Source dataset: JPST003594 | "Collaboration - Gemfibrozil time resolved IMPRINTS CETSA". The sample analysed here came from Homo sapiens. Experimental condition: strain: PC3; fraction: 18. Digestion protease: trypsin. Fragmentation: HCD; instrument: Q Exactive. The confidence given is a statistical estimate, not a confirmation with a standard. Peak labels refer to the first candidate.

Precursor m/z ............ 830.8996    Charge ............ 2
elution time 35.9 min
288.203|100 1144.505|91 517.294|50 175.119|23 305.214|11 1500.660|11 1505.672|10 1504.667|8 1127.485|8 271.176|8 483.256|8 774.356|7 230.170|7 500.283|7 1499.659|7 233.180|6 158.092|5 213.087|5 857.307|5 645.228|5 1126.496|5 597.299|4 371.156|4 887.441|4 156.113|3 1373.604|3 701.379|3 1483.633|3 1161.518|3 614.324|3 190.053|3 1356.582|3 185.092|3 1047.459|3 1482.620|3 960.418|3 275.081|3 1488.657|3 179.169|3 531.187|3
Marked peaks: 175.119 y1 +R | 288.203 y2 +L | 500.283 y4 +PD | 614.324 y5 +N | 774.356 y6 +C[+57.0215] | 960.418 y8 +GE | 1144.505 y10 +PS | 517.294 b2 +[+304.2071]-PD | 701.379 b4 +PS | 887.441 b6 +GE | 1161.518 b8 +C[+57.0215]N | 1373.604 b10 +PD | 158.092 y1-17 | 271.176 y2-17 | 483.256 y4-17 | 597.299 y5-17 | 1126.496 y10-18 | 1127.485 y10-17 | 185.092 internal PS | 213.087 internal DP | 275.081 internal C[+57.0215]N | 371.156 internal PSGE | 531.187 internal PSGEC[+57.0215] | 645.228 internal PSGEC[+57.0215]N | 305.214 intact tag
Top candidate: [+304.2071]-PDPSGEC[+57.0215]NPDLR (0.99)
Explained intensity: 83% | Observed mass: 1659.785 Da | Residues the ladder does not order: P1-D2, P3-S4, G5-E6, P9-D10